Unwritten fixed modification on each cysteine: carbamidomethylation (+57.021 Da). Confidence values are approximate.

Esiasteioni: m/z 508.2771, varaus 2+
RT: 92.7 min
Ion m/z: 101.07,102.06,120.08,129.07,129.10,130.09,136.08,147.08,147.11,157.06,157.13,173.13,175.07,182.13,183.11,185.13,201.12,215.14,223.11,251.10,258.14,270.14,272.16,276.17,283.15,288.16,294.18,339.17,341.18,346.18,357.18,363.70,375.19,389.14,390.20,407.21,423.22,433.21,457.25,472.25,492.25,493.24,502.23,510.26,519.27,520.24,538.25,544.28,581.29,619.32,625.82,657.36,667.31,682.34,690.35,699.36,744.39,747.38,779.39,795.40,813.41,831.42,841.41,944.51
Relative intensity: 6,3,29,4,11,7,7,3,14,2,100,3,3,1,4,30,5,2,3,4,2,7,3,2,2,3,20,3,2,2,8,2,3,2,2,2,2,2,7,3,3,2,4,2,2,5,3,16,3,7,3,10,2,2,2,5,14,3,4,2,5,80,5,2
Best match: ALSSLSYFK
Reliability: 99%
PTMs: none; Explained intensity: 80%; Cleavages seen: 8 of 8; From protein: Aminopeptidase N (ANPEP, P15144); Position in protein: 698-706; Measured neutral mass: 1014.540 Da; Residues the ladder does not order: none
Fragment annotation: 157.13 -> a(2) | 831.42 -> y(7) | 185.13 -> b(2) | 120.08 -> immonium F | 294.18 -> y(2) | 544.28 -> y(4) | 744.39 -> y(6) | 147.11 -> y(1) | 129.10 -> y(1)-H2O | 657.36 -> y(5) | 270.14 -> int. LSS-H2O | 457.25 -> y(3) | 130.09 -> y(1)-NH3 | 136.08 -> immonium Y | 201.12 -> int. LS | 813.41 -> y(7)-H2O | 183.11 -> int. LS-H2O | 251.10 -> int. SY | 175.07 -> int. SS | 375.19 -> int. SSLS | 288.16 -> int. LSS | 223.11 -> int. SY-CO | 272.16 -> b(3) | 147.08 -> int. SS-CO | 173.13 -> int. LS-CO | 944.51 -> y(8) | 276.17 -> y(2)-H2O | 157.06 -> int. SS-H2O | 407.21 -> y(7)-H2O^2 | 363.70 -> y(6)-H2O^2 | 341.18 -> b(4)-H2O

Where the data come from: The origin of the sample is Homo sapiens. Sample conditions: method: Q Exactive, LC-MS/MS. Note that fragmentation was by HCD.